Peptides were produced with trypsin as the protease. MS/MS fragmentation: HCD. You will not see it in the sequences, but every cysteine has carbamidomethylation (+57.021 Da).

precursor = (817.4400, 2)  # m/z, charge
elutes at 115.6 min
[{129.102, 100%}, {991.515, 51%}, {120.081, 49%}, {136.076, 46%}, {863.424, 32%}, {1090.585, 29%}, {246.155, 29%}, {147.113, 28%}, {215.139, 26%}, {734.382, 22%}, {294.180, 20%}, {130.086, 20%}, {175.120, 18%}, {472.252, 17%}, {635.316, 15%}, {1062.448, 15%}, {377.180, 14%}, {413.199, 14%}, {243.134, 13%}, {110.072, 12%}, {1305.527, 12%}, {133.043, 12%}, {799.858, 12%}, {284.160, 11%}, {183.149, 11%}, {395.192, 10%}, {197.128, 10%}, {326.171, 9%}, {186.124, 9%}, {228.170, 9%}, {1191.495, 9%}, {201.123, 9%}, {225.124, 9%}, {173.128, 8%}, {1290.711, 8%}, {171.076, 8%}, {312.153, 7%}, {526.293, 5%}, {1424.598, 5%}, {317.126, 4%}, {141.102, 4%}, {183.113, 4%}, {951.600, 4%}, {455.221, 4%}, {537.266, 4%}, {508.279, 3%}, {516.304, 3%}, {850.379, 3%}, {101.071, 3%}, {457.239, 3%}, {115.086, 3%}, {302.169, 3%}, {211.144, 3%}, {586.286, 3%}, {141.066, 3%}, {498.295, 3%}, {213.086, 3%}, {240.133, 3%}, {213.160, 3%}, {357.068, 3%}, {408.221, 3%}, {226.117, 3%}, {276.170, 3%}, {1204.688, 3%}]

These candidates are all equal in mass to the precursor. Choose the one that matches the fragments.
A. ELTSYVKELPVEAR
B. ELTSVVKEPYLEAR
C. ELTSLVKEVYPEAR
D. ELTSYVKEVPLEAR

C, peptide ELTSLVKEVYPEAR. Matches (b and y ions) = 4 for A, 4 for B, 10 for C and 4 for D.

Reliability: 0.99
Ions assigned: y8 = 991.515, Imm-Y = 136.076, y7 = 863.424, y9 = 1090.585, y2 = 246.155, a2 = 215.139, y6 = 734.382, y1 = 175.120, y4 = 472.252, y5 = 635.316, b4-H2O = 413.199, b2 = 243.134, int LTS-H2O = 284.160, b3-H2O = 326.171, int VK = 228.170, int SL = 201.123, b2-H2O = 225.124, int SL-CO = 173.128, y11 = 1290.711, b5-H2O = 526.293, int SL-H2O = 183.113, y4-NH3 = 455.221, int LTS = 302.169, int LV = 213.160